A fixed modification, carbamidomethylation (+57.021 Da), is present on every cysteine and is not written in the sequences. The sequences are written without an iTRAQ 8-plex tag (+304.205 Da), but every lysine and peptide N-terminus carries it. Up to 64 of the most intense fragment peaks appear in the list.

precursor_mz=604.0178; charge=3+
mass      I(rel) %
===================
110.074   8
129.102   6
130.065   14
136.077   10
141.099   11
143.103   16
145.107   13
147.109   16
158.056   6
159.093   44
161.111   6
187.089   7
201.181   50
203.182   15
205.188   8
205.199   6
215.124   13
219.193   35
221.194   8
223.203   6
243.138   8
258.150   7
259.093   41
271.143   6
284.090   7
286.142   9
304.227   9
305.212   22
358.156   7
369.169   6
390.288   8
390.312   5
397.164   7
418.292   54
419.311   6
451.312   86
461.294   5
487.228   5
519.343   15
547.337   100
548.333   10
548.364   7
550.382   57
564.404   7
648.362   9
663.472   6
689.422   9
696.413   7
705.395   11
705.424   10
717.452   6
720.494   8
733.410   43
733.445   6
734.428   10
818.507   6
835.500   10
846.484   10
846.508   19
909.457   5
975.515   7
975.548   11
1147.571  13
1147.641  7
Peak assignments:
| m/z | ion |
|---|---|
| 451.312 | y1 +K |
| 550.382 | y2 +V |
| 663.472 | y3 +I |
| 720.494 | y4 +G |
| 835.500 | y5 +N[Deamidated] |
| 418.292 | b1 +L |
| 547.337 | b2 +E |
| 733.410 | b3 +W |
| 846.508 | b4 +L |
| 975.548 | b5 +E |
| 1147.571 | b7 +N[Deamidated]G |
| 818.507 | y5-NH3 |
| 519.343 | a2 |
| 705.424 | a3 |
| 358.156 | internal LEN[Deamidated] |
| 159.093 | imm(W) |
| 305.212 | tag ion |
Best hit: LEWLEN[Deamidated]GIVK
Posterior probability: 98%
Modifications: deamidation on N6
Elemental formula: C70[13C]14H136N18[15N]2O23
Calculated monoisotopic mass: 1809.0498 Da
Precursor mass error: -10.0 ppm
Stretches of unproven order: none

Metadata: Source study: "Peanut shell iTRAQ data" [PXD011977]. Derived from Arachis hypogaea. Conditions of this sample: run type: fraction series; material: shell; extract: high-pH reversed-phase peptide fraction; itraq channels: mixed treatment conditions. Enzymatic digestion was performed using trypsin. Which instrument? TripleTOF 5600.